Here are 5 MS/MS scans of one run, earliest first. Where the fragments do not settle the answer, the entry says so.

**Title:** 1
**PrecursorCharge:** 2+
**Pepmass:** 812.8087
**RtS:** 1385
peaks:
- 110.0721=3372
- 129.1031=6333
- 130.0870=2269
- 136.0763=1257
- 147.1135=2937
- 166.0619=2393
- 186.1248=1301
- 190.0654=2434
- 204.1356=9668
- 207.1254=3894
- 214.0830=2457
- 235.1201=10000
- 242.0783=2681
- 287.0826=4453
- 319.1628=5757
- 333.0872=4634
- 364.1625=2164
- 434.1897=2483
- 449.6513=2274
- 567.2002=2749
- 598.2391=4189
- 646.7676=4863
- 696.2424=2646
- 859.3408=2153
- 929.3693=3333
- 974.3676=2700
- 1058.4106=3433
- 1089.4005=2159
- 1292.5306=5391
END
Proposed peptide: [+57.0215]-C[+57.0215]DPHEATC[+57.0215]YDDGK
Posterior probability: 70%
Also possible: anything else (30%)
Fragment ions: 110.0721 -> imm(H), 129.1031 -> y1-H2O, 130.0870 -> y1-NH3, 136.0763 -> imm(Y), 147.1135 -> y1, 186.1248 -> y2-H2O, 190.0654 -> a1, 204.1356 -> y2, 207.1254 -> int PH-CO, 235.1201 -> int PH, 319.1628 -> y3, 333.0872 -> b2, 364.1625 -> int PHE, 434.1897 -> y4, 567.2002 -> b4, 598.2391 -> y10++, 646.7676 -> y11++, 696.2424 -> b5, 929.3693 -> y8, 1058.4106 -> y9, 1292.5306 -> y11

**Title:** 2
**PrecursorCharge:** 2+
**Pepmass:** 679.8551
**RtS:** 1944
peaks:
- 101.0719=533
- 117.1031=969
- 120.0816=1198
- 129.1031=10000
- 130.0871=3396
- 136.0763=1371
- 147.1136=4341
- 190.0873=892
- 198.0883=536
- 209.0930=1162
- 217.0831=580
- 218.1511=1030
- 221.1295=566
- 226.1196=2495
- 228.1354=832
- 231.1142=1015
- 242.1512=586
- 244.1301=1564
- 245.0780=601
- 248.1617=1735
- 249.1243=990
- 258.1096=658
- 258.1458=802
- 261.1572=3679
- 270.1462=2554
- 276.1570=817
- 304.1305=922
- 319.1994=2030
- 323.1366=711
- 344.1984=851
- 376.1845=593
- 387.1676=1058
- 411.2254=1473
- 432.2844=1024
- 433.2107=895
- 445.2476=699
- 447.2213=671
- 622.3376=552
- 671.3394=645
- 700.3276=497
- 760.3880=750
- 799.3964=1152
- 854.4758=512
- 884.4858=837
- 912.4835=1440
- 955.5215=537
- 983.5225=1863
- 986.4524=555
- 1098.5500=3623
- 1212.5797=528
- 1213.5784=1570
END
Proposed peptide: DEGERIVLADNK
Posterior probability: 99%
Elemental formula: C56H95N17O22
Share of listed intensity explained: 52%
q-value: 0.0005
Termini: one end was not made by the enzyme
Fragment ions: 129.1031 -> y1-H2O, 130.0871 -> y1-NH3, 147.1136 -> y1, 217.0831 -> a2, 244.1301 -> y2-NH3, 245.0780 -> b2, 261.1572 -> y2, 376.1845 -> y3, 447.2213 -> y4, 622.3376 -> y11++, 671.3394 -> precursor-NH3++, 700.3276 -> b6, 799.3964 -> b7, 884.4858 -> a8, 912.4835 -> b8, 955.5215 -> a9, 983.5225 -> b9, 1098.5500 -> b10, 1212.5797 -> b11

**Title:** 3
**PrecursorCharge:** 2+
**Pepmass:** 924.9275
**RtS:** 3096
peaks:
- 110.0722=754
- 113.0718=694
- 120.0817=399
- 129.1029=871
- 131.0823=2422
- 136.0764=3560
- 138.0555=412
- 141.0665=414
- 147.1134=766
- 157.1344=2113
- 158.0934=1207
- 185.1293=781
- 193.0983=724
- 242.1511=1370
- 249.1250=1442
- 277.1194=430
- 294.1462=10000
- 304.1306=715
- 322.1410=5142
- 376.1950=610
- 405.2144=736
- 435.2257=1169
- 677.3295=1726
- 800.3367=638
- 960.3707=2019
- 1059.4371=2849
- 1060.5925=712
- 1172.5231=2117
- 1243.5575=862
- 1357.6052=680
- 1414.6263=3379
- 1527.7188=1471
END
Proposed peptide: [+57.0215]-TYLGNALVC[+57.0215]TC[+57.0215]YGGSR
Posterior probability: 70%
Also possible: anything else (30%)
Fragment ions: 131.0823 -> a1, 136.0764 -> imm(Y), 157.1344 -> int AL-CO, 158.0934 -> y1-NH3, 185.1293 -> int AL, 294.1462 -> a2, 304.1306 -> b2-H2O, 322.1410 -> b2, 376.1950 -> y4, 435.2257 -> b3, 677.3295 -> b6, 800.3367 -> y7, 960.3707 -> y8, 1059.4371 -> y9, 1172.5231 -> y10, 1243.5575 -> y11, 1357.6052 -> y12, 1414.6263 -> y13, 1527.7188 -> y14

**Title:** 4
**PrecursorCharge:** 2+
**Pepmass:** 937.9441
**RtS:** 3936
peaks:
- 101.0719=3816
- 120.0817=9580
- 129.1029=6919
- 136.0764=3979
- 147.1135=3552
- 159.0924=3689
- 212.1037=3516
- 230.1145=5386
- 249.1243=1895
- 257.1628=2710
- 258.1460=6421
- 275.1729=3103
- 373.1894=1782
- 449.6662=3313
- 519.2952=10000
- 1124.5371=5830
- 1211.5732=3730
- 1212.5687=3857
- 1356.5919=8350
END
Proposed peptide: GATFTWSPLSGNDPFQK and a sodium ion in place of a proton (+21.982 Da), position not fixed by the fragments
Posterior probability: 40%
Also possible: anything else (60%)
Fragment ions: 101.0719 -> a2, 120.0817 -> imm(F), 129.1029 -> y1-H2O, 147.1135 -> y1, 159.0924 -> imm(W), 212.1037 -> b3-H2O, 230.1145 -> b3, 249.1243 -> int TF, 257.1628 -> y2-H2O, 258.1460 -> y2-NH3, 275.1729 -> y2, 373.1894 -> int PFQ, 519.2952 -> y4, 1124.5371 -> y10, 1211.5732 -> y11, 1212.5687 -> y11 M+1, 1356.5919 -> b13

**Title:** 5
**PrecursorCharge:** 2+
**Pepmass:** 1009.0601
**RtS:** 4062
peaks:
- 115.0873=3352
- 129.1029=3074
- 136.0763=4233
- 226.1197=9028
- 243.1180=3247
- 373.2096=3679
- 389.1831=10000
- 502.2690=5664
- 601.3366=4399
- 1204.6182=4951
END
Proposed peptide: PQYLVLVPSQLYSGVPEK
Posterior probability: 90%
Elemental formula: C95H149N21O27
Share of listed intensity explained: 87%
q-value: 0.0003
Fragment ions: 129.1029 -> y1-H2O, 136.0763 -> imm(Y), 226.1197 -> b2, 373.2096 -> y3, 389.1831 -> b3, 502.2690 -> b4, 601.3366 -> b5, 1204.6182 -> y11

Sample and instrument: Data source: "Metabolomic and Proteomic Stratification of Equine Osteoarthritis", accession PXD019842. The sample was taken from Equus caballus. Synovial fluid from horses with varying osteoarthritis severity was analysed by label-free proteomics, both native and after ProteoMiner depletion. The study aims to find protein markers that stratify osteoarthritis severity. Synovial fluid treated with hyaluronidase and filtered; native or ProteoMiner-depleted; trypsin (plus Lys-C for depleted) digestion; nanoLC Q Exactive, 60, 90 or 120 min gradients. The sample: material: synovial fluid; extract: ProteoMiner depleted. The enzyme used for digestion was trypsin. Tandem mass spectra were obtained on Q Exactive.